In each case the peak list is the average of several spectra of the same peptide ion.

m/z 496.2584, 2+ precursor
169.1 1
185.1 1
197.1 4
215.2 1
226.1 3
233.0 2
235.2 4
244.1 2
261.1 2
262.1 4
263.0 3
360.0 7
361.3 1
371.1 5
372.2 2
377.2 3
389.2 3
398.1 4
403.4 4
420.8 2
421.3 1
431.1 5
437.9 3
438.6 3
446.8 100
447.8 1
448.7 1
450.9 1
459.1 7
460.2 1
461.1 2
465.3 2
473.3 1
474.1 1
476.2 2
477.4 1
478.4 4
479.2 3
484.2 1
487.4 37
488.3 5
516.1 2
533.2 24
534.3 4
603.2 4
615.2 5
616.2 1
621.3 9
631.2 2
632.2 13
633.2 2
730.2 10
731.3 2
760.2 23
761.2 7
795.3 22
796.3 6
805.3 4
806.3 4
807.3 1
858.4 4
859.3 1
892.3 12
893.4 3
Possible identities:
  VPYVGVDKD (99%)
Mods: none | Molecular formula: C45H70N10O15 | Monoisotopic mass: 990.5022 Da | From protein: D-galactose/methyl-galactoside binding periplasmic protein MglB (mglB, P0AEE5) | Residues: 316-324 | Species: Escherichia coli | Residues the ladder does not order: G5-D7
Annotation:
- 262.1: y2
- 533.2: y5
- 632.2: y6
- 795.3: y7
- 398.1: y7++
- 892.3: y8
- 446.8: y8++
- 197.1: b2
- 730.2: b7
- 858.4: b8
- 244.1: y2-H2O
- 431.1: a4
- 487.4: precursor-H2O++
- 534.3: y5 iso1
- 633.2: y6 iso1
- 731.3: b7 iso1
- 796.3: y7 iso1
- 859.3: b8 iso1
- 893.4: y8 iso1

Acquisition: Sample source (organism): Escherichia coli. Precursors were fragmented using CID. Low-resolution MS/MS; allow 0.5 m/z on fragment masses.